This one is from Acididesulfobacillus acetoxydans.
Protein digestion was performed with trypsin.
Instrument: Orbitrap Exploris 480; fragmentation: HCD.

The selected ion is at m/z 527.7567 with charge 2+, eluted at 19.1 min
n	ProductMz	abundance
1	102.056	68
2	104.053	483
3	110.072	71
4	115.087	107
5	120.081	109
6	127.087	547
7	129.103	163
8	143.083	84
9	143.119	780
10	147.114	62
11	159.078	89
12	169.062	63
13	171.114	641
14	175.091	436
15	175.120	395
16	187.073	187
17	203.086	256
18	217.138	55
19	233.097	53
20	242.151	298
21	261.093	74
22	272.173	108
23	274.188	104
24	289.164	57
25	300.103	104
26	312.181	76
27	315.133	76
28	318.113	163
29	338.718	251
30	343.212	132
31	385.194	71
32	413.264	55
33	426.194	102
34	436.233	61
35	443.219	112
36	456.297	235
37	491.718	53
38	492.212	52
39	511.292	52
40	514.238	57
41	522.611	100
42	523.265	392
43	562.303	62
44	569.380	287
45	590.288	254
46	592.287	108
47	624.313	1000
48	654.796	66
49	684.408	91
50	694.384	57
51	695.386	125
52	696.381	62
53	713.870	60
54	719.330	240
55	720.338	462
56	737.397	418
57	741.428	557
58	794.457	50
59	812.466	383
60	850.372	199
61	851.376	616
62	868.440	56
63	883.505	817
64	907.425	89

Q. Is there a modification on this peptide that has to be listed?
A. Negative.

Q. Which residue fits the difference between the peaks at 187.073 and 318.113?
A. Between the peaks lies a gap of 131.040, matching methionine (M), for which the residue mass is 131.040.

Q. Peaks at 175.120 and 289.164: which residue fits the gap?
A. For a gap of 114.044, the match is asparagine (N), with residue mass 114.043.

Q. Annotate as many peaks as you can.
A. 175.120 = y1 +R | 289.164 = y2 +N | 436.233 = y3 +F | 523.265 = y4 +S | 624.313 = y5 +T | 737.397 = y6 +I | 868.440 = y7 +M | 187.073 = b2 +EG | 318.113 = b3 +M | 169.062 = b2-H2O | 300.103 = b3-H2O | 514.238 = b5-H2O | 102.056 = a1 | 159.078 = a2 | 104.053 = immonium M | 120.081 = immonium F

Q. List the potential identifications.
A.
1. EGMITSFNR (99%)
Probable second peptide in the scan: AVAAGDILAPR/2 at m/z 527.31, with 171.114 = b2 | 242.151 = b3 | 272.173 = y2 | 343.212 = y3 | 456.297 = y4 | 569.380 = y5 | 684.408 = y6 | 741.428 = y7 | 812.466 = y8 | 883.505 = y9